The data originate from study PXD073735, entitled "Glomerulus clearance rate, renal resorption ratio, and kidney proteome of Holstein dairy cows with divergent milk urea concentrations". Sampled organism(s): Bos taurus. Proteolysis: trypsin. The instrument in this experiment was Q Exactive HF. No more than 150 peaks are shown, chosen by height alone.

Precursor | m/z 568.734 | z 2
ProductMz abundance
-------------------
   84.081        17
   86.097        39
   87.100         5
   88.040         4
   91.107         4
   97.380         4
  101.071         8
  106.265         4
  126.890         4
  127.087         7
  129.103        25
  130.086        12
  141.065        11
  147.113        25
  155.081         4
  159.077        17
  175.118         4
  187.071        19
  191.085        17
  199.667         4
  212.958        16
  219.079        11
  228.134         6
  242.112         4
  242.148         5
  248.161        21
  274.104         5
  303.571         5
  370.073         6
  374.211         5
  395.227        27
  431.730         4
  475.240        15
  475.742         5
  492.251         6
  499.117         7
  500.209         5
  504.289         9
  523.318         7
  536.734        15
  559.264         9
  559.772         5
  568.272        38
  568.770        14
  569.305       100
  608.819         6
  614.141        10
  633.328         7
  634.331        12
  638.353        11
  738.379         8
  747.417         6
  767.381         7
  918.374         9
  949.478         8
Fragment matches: 147.113 y1 +K | 248.161 y2 +T | 395.227 y3 +F | 523.318 y4 +K | 638.353 y5 +D | 767.381 y6 +E | 918.374 y7 +C[Trioxidation] | 219.079 b2 +M[Oxidation]A | 370.073 b3 +C[Trioxidation] | 499.117 b4 +E | 614.141 b5 +D | 129.103 y1-H2O | 130.086 y1-NH3 | 155.081 b2-CH4SO | 191.085 a2 | 536.734 precursor-CH4SO++ | 84.081 immonium K-NH3 | 88.040 immonium D
Shortlist:
#1 M[Oxidation]AC[Trioxidation]EDKFTK: 0.90
Intensity explained: 36%